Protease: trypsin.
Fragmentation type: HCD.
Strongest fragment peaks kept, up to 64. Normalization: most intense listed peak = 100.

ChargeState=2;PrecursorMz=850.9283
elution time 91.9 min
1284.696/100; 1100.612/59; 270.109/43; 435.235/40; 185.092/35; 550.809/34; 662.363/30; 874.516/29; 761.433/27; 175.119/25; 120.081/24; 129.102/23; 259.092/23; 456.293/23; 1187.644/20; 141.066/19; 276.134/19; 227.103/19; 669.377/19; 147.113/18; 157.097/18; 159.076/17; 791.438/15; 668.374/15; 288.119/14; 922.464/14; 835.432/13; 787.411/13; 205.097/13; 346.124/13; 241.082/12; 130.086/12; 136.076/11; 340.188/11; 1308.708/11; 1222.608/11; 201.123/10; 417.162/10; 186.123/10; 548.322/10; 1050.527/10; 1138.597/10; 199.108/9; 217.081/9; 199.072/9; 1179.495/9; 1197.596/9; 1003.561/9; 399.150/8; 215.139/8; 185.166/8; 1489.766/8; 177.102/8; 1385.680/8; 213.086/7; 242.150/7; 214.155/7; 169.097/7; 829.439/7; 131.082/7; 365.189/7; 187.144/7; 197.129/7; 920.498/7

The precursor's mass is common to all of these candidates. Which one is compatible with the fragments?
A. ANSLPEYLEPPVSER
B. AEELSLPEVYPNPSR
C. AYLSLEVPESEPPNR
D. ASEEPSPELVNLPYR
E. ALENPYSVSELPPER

ASEEPSPELVNLPYR, listed as D.

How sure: 99%
Peak labels: a2 (131.082); imm Y (136.076); b2-H2O (141.066); internal PS-CO (157.097); b2 (159.076); y1 (175.119); internal PS (185.092); internal SE-H2O (199.072); internal EP-CO (199.108); internal SE (217.081); internal EP (227.103); internal EE-H2O (241.082); internal EE (259.092); b3-H2O (270.109); b3 (288.119); internal PEL (340.188); internal SEE (346.124); b4-H2O (399.150); b4 (417.162); y3 (435.235); y4 (548.322); y9^2 (550.809); y5 (662.363); y6 (761.433); y7 (874.516); y8 (1003.561); y9 (1100.612); y10 (1187.644); y11 (1284.696)